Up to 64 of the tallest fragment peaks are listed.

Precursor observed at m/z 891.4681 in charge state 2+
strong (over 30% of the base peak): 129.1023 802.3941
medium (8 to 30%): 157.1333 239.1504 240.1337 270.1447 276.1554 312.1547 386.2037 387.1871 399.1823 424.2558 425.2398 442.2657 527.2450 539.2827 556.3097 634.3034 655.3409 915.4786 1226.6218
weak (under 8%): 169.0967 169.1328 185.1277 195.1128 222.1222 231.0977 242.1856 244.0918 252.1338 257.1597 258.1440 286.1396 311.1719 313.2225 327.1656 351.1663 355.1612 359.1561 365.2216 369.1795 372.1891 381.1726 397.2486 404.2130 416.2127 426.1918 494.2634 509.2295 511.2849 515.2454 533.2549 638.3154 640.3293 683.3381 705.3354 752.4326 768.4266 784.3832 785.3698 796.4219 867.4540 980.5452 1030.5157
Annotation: y7+ 802.3941, b4+ 442.2657, PVD internal 312.1547, y2+ 276.1554, b4-H2O+ 424.2558, PATEQ internal 527.2450, PATEQK internal 655.3409, a2+ 157.1333, y3-NH3+ 387.1871, y8+ 915.4786, b4-NH3+ 425.2398, y11+ 1226.6218, b5+ 556.3097, y5+ 634.3034, y3-H2O+ 386.2037, PAT internal 270.1447, b5-NH3+ 539.2827, PAT-H2O internal 252.1338, KEN internal 372.1891, y7-NH3+ 785.3698, y3+ 404.2130, TEQ internal 359.1561, b9+ 980.5452, b8+ 867.4540, y7-H2O+ 784.3832, PA internal 169.0967, y9+ 1030.5157, QK internal 257.1597, y4-H2O+ 515.2454, y2-H2O+ 258.1440, TE internal 231.0977, LK internal 242.1856, b2+ 185.1277, b3+ 313.2225, b7+ 752.4326, EN internal 244.0918, NPV internal 311.1719, y4+ 533.2549, y6+ 705.3354
Putative peptide: ALKENPVDLPATEQKE
Match confidence: 0.99
Modified residues: none; Elemental formula: C77H128N20O28; Explained intensity: 60%; Backbone bonds with an ion: 12 of 15; Precursor neutral mass: 1780.922 Da

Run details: Sample details: run type: standard. Fragmentation method: HCD. Sample: chemically synthesised peptides.